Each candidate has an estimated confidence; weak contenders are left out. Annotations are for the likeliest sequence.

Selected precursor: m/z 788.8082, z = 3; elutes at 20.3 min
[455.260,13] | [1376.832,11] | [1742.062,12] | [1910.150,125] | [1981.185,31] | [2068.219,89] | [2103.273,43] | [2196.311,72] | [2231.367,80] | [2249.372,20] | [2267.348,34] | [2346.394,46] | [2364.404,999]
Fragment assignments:
- y_16, 1742.062
- y_18 +PA, 1910.150
- y_19 +A, 1981.185
- y_20 +S, 2068.219
- y_21 +K, 2196.311
- y_22 +A, 2267.348
- b_5, 455.260
- b_14, 1376.832
- b_21, 2103.273
- b_22 +K, 2231.367
- p, 2364.404
Top candidate: PAKSAPAPKKGSKKAVTKAQKKD (90%)
PTMs: none; Elemental formula: C104H186N32O30; Mass error: +0.6 ppm; Share of listed intensity explained: 96%; Bond coverage: 9 of 22; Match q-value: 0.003; Order taken from the database: P6-A7, P8-K14, A15-K21

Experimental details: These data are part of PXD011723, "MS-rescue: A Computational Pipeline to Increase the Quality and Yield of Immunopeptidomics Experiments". Taxonomy: Homo sapiens. Detergent lysis, W6/32 anti-HLA class I immunoprecipitation, acid elution, reversed-phase prefractionation pooled into two fractions (odd/even), nano-UPLC-MS/MS on Orbitrap Fusion Lumos, unspecific cleavage, label-free. The sample: strain: Jurkat; material: cells; health: T-cell acute lymphoblastic leukemia; treatment: lysis with sodium deoxycholate; dose: 0.25% (w/v); extract: HLA class I immunoprecipitation (W6/32); fraction: pooled odd fractions. Protease digestion: not performed. These spectra were measured on Orbitrap Fusion Lumos.